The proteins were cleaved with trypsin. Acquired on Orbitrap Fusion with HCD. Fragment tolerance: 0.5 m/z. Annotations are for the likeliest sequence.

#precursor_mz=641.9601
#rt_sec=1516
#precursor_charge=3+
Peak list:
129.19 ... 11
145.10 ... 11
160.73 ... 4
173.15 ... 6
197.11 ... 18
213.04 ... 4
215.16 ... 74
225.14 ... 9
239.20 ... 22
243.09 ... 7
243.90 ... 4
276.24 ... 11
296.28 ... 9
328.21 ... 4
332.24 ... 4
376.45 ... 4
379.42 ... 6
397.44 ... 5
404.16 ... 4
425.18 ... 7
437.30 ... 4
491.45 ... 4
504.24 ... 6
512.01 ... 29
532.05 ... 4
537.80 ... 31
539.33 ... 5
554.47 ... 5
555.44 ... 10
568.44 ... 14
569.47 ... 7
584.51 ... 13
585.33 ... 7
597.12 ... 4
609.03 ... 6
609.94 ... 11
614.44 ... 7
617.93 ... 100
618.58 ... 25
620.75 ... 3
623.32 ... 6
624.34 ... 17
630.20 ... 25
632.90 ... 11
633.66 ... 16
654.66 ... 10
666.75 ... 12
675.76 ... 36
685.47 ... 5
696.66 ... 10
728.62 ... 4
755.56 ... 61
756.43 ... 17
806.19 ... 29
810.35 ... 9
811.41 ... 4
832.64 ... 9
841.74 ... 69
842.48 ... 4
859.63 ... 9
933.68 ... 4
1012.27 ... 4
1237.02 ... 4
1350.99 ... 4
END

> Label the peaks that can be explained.
y4 (568.44), y5 +K (696.66), y6 +Y (859.63), y7^2+ +Y (512.01), y9^2+ +PD (617.93), y10^2+ +D (675.76), y11^2+ +C[Carbamidomethyl] (755.56), y12^2+ +T (806.19), y12^3+ (537.80), y13^2+ +A (841.74), b2 +EI (243.09), y6-NH3 (842.48), y13-H2O^2+ (832.64), b2-H2O (225.14), b3-H2O (296.28), a2 (215.16), y10-NH3^2+ or y10-H2O^2+ (666.75)

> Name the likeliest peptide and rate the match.
EIATC[Carbamidomethyl]DPDYYKHQQR, probability 0.99

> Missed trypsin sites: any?
n = 1; after K11.

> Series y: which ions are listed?
y4, y5, y6, y7, y9, y10, y11, y12 and y13.

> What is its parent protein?
Leucine--tRNA ligase (leuS, A0A2N9AUK5), residues 138 to 152.